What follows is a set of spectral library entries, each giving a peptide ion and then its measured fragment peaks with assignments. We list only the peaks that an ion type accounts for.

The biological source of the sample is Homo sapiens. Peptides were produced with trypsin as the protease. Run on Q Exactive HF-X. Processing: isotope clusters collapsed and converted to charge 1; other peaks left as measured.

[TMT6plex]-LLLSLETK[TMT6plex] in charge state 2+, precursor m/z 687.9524
102.055	9	Imm-E
230.170	100	tag ion
315.259	18	a1
343.254	35	b1
376.276	36	y1
428.344	3	a2
456.338	23	b2
477.323	15	y2
569.423	12	b3
606.366	9	y3
656.456	10	b4
678.947	3	parent-H2O(2+)
719.450	5	y4
806.484	16	y5
898.581	8	b6
919.566	10	y6
1032.652	8	y7
1374.901	88	parent
Certainty: 99%

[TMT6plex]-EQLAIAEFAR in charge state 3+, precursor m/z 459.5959
101.071	1	Imm-Q
102.055	2	Imm-E
112.087	2	Imm-R-NH3
120.081	12	Imm-F
157.134	10	internal LA-CO
158.092	9	y1-NH3
173.092	8	internal AE-CO
175.119	25	y1
185.128	6	internal LA
191.118	2	internal FA-CO
201.087	10	internal AE
219.113	4	internal FA
229.130	11	y2-NH3
230.170	13	tag ion
246.156	4	y2
249.124	4	internal EF-CO
259.108	1	internal EF-H2O
277.118	2	internal EF
314.171	4	internal IAE
330.144	1	internal AEF-H2O
331.218	4	a1
348.155	6	internal AEF
359.213	20	b1
376.198	10	y3-NH3
393.224	26	y3
419.192	1	internal AEFA
487.272	100	b2
504.256	4	y4-H2O
522.267	27	y4
572.361	19	a3
575.293	2	y5-H2O
576.278	2	y5-NH3
593.304	61	y5
600.356	64	b3
643.399	7	a4
654.367	1	b4-NH3
671.393	53	b4
706.388	33	y6
777.427	8	y7
784.478	4	b5
Certainty: 99%

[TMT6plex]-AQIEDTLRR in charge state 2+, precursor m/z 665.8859
112.087	5	Imm-R-NH3
157.109	2	y1-H2O
158.092	2	y1-NH3
175.119	41	y1
230.170	37	tag ion
273.213	3	a1
301.207	7	b1
429.265	8	b2
528.324	2	y4-NH3
542.349	4	b3
545.351	8	y4
578.831	7	b8(2+)
656.882	10	parent-H2O(2+)
671.392	5	b4
786.420	16	b5
887.466	3	b6
1000.552	3	b7
1030.569	3	y8
1156.643	8	b8
1330.770	100	parent
Certainty: 99%